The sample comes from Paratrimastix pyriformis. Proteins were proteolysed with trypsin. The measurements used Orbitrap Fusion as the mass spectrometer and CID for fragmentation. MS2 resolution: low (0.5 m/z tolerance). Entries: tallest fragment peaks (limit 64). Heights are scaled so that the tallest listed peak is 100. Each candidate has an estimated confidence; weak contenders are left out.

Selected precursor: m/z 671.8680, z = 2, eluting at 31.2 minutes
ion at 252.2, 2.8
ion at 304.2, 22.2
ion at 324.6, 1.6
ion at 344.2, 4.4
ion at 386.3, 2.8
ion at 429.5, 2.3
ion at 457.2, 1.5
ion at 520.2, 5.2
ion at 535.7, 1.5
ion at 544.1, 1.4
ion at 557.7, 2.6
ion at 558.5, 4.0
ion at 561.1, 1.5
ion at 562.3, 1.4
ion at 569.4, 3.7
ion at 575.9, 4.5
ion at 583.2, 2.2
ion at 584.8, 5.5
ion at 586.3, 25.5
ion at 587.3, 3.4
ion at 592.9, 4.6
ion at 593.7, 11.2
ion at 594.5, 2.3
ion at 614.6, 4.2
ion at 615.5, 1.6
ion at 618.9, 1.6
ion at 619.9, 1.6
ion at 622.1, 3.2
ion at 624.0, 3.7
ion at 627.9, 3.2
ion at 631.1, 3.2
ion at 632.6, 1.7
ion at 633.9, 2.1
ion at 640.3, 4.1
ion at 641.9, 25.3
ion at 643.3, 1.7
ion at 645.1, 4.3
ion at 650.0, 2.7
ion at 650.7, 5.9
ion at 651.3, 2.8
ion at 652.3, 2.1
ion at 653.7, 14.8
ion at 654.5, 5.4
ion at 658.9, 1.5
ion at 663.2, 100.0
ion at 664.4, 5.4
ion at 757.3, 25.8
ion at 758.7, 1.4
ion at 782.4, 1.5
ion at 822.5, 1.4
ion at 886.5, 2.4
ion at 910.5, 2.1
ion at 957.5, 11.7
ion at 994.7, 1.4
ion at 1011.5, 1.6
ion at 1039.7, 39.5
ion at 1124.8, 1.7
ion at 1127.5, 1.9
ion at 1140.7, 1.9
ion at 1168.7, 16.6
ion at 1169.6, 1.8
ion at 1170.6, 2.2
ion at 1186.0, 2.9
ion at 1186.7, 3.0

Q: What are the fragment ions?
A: 304.2 y2; 757.3 y7; 886.5 y8; 957.5 y9; 386.3 b1; 586.3 b3; 910.5 b7; 1039.7 b8; 1168.7 b9; 569.4 b3-NH3; 429.5 a2; 558.5 a3; 663.2 precursor-H2O^2; 587.3 b3 isotope; 1169.6 b9 isotope

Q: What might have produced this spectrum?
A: [TMT6plex]-RAEPVGAEER - 99%

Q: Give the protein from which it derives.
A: Dynein heavy chain 17 (PAPYR_7802, A0ABQ8UEL3), residues 83 to 92.

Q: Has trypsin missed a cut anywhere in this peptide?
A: Yes, 1; the enzyme did not cut after R1.

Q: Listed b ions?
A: b1, b3, b7, b8 and b9.

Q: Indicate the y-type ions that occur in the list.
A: y2, y7, y8 and y9.